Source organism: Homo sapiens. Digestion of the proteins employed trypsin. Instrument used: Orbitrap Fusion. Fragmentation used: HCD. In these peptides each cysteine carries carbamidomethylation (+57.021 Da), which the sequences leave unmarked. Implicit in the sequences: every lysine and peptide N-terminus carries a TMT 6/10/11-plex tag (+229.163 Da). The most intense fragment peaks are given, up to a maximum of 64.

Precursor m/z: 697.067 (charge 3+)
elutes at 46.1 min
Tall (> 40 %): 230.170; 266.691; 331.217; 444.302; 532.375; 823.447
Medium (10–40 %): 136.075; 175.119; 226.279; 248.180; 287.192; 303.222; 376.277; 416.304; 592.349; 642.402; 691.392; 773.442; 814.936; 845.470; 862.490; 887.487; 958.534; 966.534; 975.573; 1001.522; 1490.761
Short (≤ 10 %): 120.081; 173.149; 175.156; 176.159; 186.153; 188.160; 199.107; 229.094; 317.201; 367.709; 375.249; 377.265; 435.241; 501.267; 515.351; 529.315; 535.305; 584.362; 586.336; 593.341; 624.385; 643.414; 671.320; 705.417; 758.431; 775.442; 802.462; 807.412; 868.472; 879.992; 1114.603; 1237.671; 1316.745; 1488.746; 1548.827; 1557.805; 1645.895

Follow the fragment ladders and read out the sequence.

Since the precursor at m/z 697.067 has charge 3+, its neutral mass is 2088.179 Da.

The y ions, taken from the C-terminus, build up from water plus a proton (19.018):
y1 175.119: +156.101 = R
y2 532.375: +357.256 = K(+229.16)
y(n) 862.490: +330.115 = a gap that this step does not resolve
y(n) 975.573: +113.083 = L/I
y(n) 1316.745: +341.172 = a gap that this step does not resolve
y(n) 1548.827: +232.082 = maybe M + T; order not shown
y(n) 1645.895: +97.068 = P
Final y -> MH+: 443.29 = maybe L/I + T, after taking off the terminal +229.16; order not shown

b series, read from the N-terminus, beginning at a proton (1.007):
b1 331.217: +330.210 = T with the terminal +229.16
b2 444.302: +113.085 = L/I
b4 642.402: +198.100 = maybe P + T; order not shown
b5 773.442: +131.040 = M
b6 887.487: +114.045 = N
b7 1001.522: +114.035 = N
b8 1114.603: +113.081 = L/I
b(n) 1557.805: +443.202 = a gap that this step does not resolve
Delta mass, final b ion to full peptide (MH+ minus water): 513.37 = maybe K(+229.16) + R; order not shown

Between the cleavages of b 642.402 and y 1548.827, by the precursor mass: 101.04 = T

Combined: TLPTMNNLL{330.115}KR. These steps give only the mass of each gap. Each L may be isoleucine.

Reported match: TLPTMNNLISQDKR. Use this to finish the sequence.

SQD weighs 330.118, for the gap of 330.115.
Its calculated mass is 2088.177 Da, and the precursor gives 2088.179.

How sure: 99%
Peak labels:
y1	175.119
internal-PT	199.107
internal-NN	229.094
cleaved tag	230.170
y2(2+)	266.691
a1	303.222
b1	331.217
a2	416.304
b2	444.302
y2-17	515.351
y2	532.375
y8-17(2+)	593.341
b4-18	624.385
b4	642.402
internal-PTMNNL	671.320
prec-17(3+)	691.392
y4-17	758.431
b5	773.442
y12-17(2+)	814.936
y12(2+)	823.447
y5-17	845.470
y5	862.490
y13(2+)	879.992
b6	887.487
y6-17	958.534
y6	975.573
b7	1001.522
b8	1114.603
y9	1316.745
y11	1548.827
b12	1557.805
y12	1645.895